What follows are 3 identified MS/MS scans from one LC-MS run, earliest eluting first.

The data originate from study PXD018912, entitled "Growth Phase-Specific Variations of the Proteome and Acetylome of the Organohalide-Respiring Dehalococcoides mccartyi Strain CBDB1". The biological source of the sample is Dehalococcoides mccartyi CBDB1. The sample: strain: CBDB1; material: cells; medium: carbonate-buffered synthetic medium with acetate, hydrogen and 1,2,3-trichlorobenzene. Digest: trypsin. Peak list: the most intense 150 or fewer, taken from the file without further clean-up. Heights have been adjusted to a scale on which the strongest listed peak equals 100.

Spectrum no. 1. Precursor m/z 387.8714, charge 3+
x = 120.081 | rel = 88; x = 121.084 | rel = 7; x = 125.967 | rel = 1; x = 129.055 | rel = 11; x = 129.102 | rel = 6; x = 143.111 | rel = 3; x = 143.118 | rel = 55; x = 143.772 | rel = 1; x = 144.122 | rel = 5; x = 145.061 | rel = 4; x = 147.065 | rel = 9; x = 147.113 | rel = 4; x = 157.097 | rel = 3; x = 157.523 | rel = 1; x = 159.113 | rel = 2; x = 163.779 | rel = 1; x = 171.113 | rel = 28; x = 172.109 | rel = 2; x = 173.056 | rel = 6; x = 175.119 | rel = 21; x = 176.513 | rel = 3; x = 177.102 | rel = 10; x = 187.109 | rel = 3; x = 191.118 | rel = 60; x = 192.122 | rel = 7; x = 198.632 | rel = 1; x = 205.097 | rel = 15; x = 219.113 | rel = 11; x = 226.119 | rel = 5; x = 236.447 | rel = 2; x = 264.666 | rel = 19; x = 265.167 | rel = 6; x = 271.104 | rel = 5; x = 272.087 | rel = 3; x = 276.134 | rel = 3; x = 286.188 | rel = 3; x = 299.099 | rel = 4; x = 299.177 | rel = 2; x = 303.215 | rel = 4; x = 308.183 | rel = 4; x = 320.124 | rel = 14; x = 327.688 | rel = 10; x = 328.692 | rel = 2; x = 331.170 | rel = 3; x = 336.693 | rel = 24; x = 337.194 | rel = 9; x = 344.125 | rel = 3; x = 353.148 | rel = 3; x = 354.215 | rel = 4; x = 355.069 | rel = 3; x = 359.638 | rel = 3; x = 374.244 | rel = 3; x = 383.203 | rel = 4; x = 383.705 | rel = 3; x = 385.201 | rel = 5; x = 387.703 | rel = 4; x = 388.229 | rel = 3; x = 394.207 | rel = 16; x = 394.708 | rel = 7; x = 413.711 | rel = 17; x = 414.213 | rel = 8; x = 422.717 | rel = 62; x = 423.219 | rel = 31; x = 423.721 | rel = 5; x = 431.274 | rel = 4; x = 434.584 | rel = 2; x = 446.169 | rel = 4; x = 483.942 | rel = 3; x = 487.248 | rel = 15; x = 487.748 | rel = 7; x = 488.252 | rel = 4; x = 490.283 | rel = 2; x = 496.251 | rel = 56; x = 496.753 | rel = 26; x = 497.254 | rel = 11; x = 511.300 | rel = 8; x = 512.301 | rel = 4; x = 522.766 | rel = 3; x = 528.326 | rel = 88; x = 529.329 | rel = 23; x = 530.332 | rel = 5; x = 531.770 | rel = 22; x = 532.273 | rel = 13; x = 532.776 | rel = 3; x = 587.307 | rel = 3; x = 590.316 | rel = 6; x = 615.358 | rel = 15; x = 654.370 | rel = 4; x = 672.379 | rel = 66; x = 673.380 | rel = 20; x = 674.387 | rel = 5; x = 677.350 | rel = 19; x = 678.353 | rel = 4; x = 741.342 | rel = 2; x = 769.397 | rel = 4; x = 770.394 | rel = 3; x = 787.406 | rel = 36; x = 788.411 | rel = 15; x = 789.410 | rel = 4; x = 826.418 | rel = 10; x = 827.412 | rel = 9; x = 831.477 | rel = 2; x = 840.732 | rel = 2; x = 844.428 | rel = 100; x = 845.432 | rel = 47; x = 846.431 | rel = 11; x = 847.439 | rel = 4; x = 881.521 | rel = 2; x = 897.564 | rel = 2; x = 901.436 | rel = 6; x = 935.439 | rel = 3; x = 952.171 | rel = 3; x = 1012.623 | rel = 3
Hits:
  VAFGDGSPQKR [99%]
Modifications: none
Formula: C50H80N16O16
Protein's organism: Dehalococcoides mccartyi
Observed mass: 1160.592 Da
Order not fixed by the main ion series: none
Assigned peaks: imm. F (120.08), imm. F 13C (121.08), a2 (143.12), a2 13C (144.12), internal GS (145.06), b2 (171.11), internal GD (173.06), y1 (175.12), internal FG-CO (177.10), internal AF-CO (191.12), internal AF-CO 13C (192.12), internal FG (205.10), internal AF (219.11), internal PQ (226.12), y4 2+ (264.67), y4 2+ 13C (265.17), internal AFG (276.13), y2-NH3 (286.19), y5-H2O 2+ (299.18), y2 (303.22), y5 2+ (308.18), internal FGD (320.12), y6-H2O 2+ (327.69), y9 3+ (331.17), y6 2+ (336.69), y6 2+ 13C (337.19), internal PQK (354.22), y7-H2O 2+ (385.20), y7 2+ (394.21), y7 2+ 13C (394.71), y8-H2O 2+ (413.71), y8-H2O 2+ 13C (414.21), y8 2+ (422.72), y8 2+ 13C (423.22), y8 2+ 13C2 (423.72), y3 (431.27), y9-H2O 2+ (487.25), y9-H2O 2+ 13C (487.75), y9-H2O 2+ 13C2 (488.25), y9 2+ (496.25), y9 2+ 13C (496.75), y9 2+ 13C2 (497.25), y4-NH3 (511.30), y4-NH3 13C (512.30), y10-H2O 2+ (522.77), y4 (528.33), y4 13C (529.33), y4 13C2 (530.33), y10 2+ (531.77), y10 2+ 13C (532.27), y10 2+ 13C2 (532.78), y5 (615.36), y6-H2O (654.37), y6 (672.38), y6 13C (673.38), y6 13C2 (674.39), y7-H2O (769.40), y7-H2O 13C (770.39), y7 (787.41), y7 13C (788.41), y7 13C2 (789.41), y8-H2O (826.42), y8 (844.43), y8 13C (845.43), y8 13C2 (846.43), y8 13C3 (847.44)

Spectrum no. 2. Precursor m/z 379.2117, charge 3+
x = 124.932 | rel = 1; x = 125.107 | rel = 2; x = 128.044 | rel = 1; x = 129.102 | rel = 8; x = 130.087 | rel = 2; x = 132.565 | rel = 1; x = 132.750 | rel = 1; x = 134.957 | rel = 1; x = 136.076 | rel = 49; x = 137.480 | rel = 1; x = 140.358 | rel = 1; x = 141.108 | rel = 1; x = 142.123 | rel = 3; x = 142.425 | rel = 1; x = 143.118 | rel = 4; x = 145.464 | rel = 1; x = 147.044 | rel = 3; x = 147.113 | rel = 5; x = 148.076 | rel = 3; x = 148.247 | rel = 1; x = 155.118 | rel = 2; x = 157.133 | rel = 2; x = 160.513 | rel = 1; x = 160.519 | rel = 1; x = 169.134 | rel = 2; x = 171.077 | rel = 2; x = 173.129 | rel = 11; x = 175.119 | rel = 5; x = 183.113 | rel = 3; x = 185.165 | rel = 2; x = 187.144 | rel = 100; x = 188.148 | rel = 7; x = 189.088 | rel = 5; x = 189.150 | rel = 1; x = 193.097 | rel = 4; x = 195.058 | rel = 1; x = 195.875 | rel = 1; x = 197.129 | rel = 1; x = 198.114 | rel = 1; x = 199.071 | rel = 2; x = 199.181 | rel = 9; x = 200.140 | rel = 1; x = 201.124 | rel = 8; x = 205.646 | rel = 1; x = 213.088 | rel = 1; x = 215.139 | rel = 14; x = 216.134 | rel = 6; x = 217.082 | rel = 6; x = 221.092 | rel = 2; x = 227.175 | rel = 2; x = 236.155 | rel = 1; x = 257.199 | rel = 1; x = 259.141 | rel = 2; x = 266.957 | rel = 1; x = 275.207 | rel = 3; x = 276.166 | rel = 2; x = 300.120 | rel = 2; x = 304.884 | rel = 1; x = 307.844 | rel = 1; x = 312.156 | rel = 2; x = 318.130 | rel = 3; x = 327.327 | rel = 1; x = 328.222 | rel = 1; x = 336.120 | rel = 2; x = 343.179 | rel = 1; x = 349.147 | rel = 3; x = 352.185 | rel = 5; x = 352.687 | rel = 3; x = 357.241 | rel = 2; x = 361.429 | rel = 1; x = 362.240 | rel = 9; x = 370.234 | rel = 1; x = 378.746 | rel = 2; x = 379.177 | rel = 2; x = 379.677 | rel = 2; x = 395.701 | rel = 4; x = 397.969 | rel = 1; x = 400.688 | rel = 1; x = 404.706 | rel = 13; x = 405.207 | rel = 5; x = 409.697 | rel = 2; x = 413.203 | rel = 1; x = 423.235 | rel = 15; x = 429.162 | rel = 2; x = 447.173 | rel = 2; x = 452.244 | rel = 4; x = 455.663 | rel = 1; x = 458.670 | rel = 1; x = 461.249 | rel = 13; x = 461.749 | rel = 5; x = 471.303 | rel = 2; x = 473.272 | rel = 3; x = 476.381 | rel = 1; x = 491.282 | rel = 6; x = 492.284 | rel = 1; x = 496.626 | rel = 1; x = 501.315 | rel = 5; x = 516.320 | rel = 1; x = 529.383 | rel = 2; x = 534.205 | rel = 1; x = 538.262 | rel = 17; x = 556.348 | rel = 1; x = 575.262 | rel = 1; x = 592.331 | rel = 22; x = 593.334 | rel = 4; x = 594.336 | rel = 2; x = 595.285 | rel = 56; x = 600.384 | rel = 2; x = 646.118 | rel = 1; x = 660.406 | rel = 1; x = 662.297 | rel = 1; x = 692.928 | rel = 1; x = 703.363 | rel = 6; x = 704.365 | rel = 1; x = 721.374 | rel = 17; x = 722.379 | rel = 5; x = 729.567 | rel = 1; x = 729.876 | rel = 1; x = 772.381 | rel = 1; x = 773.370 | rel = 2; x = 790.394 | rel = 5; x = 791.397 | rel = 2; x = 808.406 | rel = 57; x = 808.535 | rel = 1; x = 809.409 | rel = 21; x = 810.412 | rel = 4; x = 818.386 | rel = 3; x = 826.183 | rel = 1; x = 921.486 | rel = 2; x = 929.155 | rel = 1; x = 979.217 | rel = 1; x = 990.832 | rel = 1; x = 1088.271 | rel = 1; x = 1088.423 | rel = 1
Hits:
  TLLSETESKK [99%]
Modifications: none
Formula: C48H86N12O19
Protein's organism: Dehalococcoides mccartyi
Observed mass: 1134.613 Da
Order not fixed by the main ion series: T1-L2
Assigned peaks: y1-H2O (129.10), y1-NH3 (130.09), y1 (147.11), internal LS-CO (173.13), internal LS-H2O (183.11), a2 (187.14), a2 13C (188.15), internal SE-CO (189.09), a2 13C2 (189.15), b2-H2O (197.13), internal SE-H2O (199.07), internal LL-CO (199.18), internal LS (201.12), b2 (215.14), internal SK (216.13), internal SE (217.08), internal LL (227.18), y2-H2O (257.20), y2 (275.21), internal SET-H2O (300.12), internal SET (318.13), b3 (328.22), y6-H2O 2+ (352.19), y6-H2O 2+ 13C (352.69), y3 (362.24), y7-H2O 2+ (395.70), y7 2+ (404.71), y7 2+ 13C (405.21), internal SETE (447.17), y8-H2O 2+ (452.24), y8 2+ (461.25), y8 2+ 13C (461.75), y4-H2O (473.27), y4 (491.28), y4 13C (492.28), y5 (592.33), y5 13C (593.33), y5 13C2 (594.34), y6-H2O (703.36), y6-H2O 13C (704.37), y6 (721.37), y6 13C (722.38), y7-H2O (790.39), y7-H2O 13C (791.40), y7 (808.41), y7 13C (809.41), y7 13C2 (810.41), y8 (921.49)

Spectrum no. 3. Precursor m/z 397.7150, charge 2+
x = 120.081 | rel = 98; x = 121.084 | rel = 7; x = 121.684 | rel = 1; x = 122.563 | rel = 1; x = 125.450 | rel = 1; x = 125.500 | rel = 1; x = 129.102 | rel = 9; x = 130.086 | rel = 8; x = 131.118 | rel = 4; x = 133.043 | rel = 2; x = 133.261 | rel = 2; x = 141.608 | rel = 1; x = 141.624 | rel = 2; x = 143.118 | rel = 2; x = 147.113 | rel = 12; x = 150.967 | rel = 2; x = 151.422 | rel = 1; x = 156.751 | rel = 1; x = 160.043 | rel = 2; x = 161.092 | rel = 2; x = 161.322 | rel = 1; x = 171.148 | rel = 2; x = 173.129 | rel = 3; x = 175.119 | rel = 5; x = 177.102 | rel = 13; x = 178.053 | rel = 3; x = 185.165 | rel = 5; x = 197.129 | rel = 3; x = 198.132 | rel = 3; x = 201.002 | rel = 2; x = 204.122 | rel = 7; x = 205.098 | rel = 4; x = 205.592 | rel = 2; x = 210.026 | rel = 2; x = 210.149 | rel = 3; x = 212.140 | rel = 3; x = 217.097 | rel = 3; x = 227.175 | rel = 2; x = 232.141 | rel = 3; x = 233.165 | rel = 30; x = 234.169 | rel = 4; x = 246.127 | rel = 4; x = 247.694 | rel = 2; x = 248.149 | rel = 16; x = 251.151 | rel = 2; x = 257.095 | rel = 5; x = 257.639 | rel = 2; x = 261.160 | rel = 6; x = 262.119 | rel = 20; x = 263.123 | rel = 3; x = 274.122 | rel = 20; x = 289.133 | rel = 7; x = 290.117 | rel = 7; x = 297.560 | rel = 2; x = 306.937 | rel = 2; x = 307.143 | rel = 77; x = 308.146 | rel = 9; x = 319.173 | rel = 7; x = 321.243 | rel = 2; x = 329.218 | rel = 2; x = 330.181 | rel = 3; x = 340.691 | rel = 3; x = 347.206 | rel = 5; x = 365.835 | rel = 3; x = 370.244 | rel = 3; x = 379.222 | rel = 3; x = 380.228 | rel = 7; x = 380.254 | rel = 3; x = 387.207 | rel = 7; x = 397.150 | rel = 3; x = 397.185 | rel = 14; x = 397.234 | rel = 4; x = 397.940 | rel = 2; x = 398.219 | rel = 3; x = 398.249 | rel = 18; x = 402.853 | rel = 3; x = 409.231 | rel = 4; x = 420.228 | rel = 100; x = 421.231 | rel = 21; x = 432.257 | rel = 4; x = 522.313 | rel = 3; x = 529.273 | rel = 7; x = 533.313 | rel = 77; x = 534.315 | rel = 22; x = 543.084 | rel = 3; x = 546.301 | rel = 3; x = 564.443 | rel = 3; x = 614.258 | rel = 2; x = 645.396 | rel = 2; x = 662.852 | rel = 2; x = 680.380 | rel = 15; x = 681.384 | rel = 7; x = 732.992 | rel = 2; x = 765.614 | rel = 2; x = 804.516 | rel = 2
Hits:
  GGFILC[Carbamidomethyl]K [98%]
Modifications: carbamidomethylation on C6
Formula: C36H59N9O9S
Protein's organism: Dehalococcoides mccartyi
Observed mass: 793.415 Da
Order not fixed by the main ion series: none
Assigned peaks: imm. F (120.08), imm. F 13C (121.08), y1-H2O (129.10), y1-NH3 (130.09), imm. C(cam) (133.04), y1 (147.11), internal GF-CO (177.10), internal GF (205.10), internal IL (227.18), internal FI-CO (233.17), internal FI-CO 13C (234.17), internal LC[Carbamidomethyl]-CO (246.13), internal FI (261.16), b3 (262.12), b3 13C (263.12), internal LC[Carbamidomethyl] (274.12), y2-H2O (289.13), y2-NH3 (290.12), y2 (307.14), y2 13C (308.15), y5 2+ (340.69), internal ILC[Carbamidomethyl] (387.21), y3 (420.23), y3 13C (421.23), y4 (533.31), y4 13C (534.32), y5 (680.38), y5 13C (681.38)